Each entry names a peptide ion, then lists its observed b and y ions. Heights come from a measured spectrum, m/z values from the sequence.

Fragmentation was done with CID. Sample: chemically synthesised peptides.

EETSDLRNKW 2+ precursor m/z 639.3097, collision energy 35
* 205.097 -> 13 = y_1;
* 259.092 -> 11 = b_2;
* 333.192 -> 2 = y_2;
* 358.714 -> 9 = y_5²⁺;
* 416.196 -> 4 = b_7²⁺;
* 447.172 -> 9 = b_4;
* 459.743 -> 7 = y_7²⁺;
* 510.267 -> 100 = y_8²⁺;
* 537.265 -> 37 = b_9²⁺;
* 562.199 -> 13 = b_5;
* 574.788 -> 22 = y_9²⁺;
* 603.336 -> 33 = y_4;
* 675.283 -> 2 = b_6;
* 716.420 -> 54 = y_5;
* 831.447 -> 24 = y_6;
* 918.479 -> 17 = y_7;
* 945.427 -> 9 = b_8;
* 1019.527 -> 22 = y_8;
* 1073.522 -> 24 = b_9

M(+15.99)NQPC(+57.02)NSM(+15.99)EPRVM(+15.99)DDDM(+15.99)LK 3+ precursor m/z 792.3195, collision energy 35
* 262.086 -> 2 = b_2;
* 390.144 -> 10 = b_3;
* 407.232 -> 2 = y_3;
* 499.712 -> 1 = y_8²⁺;
* 522.259 -> 3 = y_4;
* 626.289 -> 11 = y_10²⁺;
* 637.286 -> 2 = y_5;
* 647.228 -> 2 = b_5;
* 689.271 -> 2 = b_11²⁺;
* 690.810 -> 3 = y_11²⁺;
* 738.805 -> 11 = b_12²⁺;
* 752.313 -> 3 = y_6;
* 761.271 -> 9 = b_6;
* 764.328 -> 7 = y_12²⁺;
* 807.844 -> 4 = y_13²⁺;
* 864.865 -> 4 = y_14²⁺;
* 869.836 -> 2 = b_14²⁺;
* 899.349 -> 2 = y_7;
* 927.350 -> 2 = b_15²⁺;
* 944.881 -> 5 = y_15²⁺;
* 984.863 -> 5 = b_16²⁺;
* 993.407 -> 100 = y_16²⁺;
* 995.338 -> 1 = b_8;
* 998.417 -> 2 = y_8;
* 1057.437 -> 5 = y_17²⁺;
* 1058.381 -> 1 = b_17²⁺;
* 1114.458 -> 2 = y_18²⁺;
* 1124.380 -> 2 = b_9

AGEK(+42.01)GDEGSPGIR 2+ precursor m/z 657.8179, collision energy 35
* 258.108 -> 5 = b_3;
* 288.203 -> 3 = y_2;
* 300.635 -> 11 = b_6²⁺;
* 345.224 -> 6 = y_3;
* 358.190 -> 4 = y_7²⁺;
* 365.156 -> 1 = b_7²⁺;
* 415.704 -> 2 = y_8²⁺;
* 428.214 -> 19 = b_4;
* 442.277 -> 100 = y_4;
* 444.215 -> 4 = y_9²⁺;
* 485.235 -> 6 = b_5;
* 529.309 -> 38 = y_5;
* 586.331 -> 37 = y_6;
* 593.789 -> 23 = y_11²⁺;
* 600.262 -> 14 = b_6;
* 622.299 -> 10 = y_12²⁺;
* 715.373 -> 16 = y_7;
* 729.305 -> 11 = b_7;
* 786.326 -> 5 = b_8;
* 830.400 -> 15 = y_8;
* 873.358 -> 34 = b_9;
* 887.422 -> 47 = y_9;
* 970.411 -> 2 = b_10;
* 1027.433 -> 1 = b_11;
* 1057.527 -> 6 = y_10;
* 1140.517 -> 8 = b_12;
* 1186.570 -> 2 = y_11

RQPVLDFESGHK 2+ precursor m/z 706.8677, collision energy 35
* 284.172 -> 7 = y_2;
* 285.167 -> 11 = b_2;
* 341.193 -> 7 = y_3;
* 410.185 -> 11 = y_7²⁺;
* 428.225 -> 48 = y_4;
* 428.737 -> 15 = b_7²⁺;
* 481.288 -> 15 = b_4;
* 557.268 -> 11 = y_5;
* 594.372 -> 33 = b_5;
* 633.815 -> 100 = b_11²⁺;
* 709.399 -> 7 = b_6;
* 819.363 -> 15 = y_7;
* 856.468 -> 15 = b_7;
* 932.447 -> 7 = y_8;
* 985.510 -> 81 = b_8;
* 1072.542 -> 22 = b_9;
* 1128.568 -> 19 = y_10;
* 1129.564 -> 93 = b_10;
* 1256.627 -> 7 = y_11;
* 1266.623 -> 26 = b_11

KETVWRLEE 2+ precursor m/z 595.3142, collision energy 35
* 258.145 -> 17 = b_2;
* 277.103 -> 5 = y_2;
* 359.193 -> 3 = b_3;
* 366.687 -> 1 = y_5²⁺;
* 390.187 -> 2 = y_3;
* 400.724 -> 4 = b_6²⁺;
* 457.266 -> 4 = b_7²⁺;
* 458.261 -> 10 = b_4;
* 466.745 -> 1 = y_7²⁺;
* 521.788 -> 85 = b_8²⁺;
* 531.267 -> 18 = y_8²⁺;
* 546.288 -> 22 = y_4;
* 644.340 -> 4 = b_5;
* 732.367 -> 68 = y_5;
* 800.441 -> 9 = b_6;
* 831.436 -> 29 = y_6;
* 913.525 -> 12 = b_7;
* 932.484 -> 100 = y_7;
* 1042.568 -> 12 = b_8;
* 1061.526 -> 82 = y_8

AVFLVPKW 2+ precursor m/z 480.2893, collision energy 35
* 171.113 -> 16 = b_2;
* 205.097 -> 19 = y_1;
* 318.181 -> 24 = b_3;
* 333.192 -> 3 = y_2;
* 378.244 -> 4 = b_7²⁺;
* 395.237 -> 100 = y_6²⁺;
* 430.245 -> 77 = y_3;
* 431.265 -> 54 = b_4;
* 529.313 -> 53 = y_4;
* 530.334 -> 71 = b_5;
* 627.386 -> 1 = b_6;
* 642.397 -> 30 = y_5;
* 755.481 -> 21 = b_7;
* 789.466 -> 63 = y_6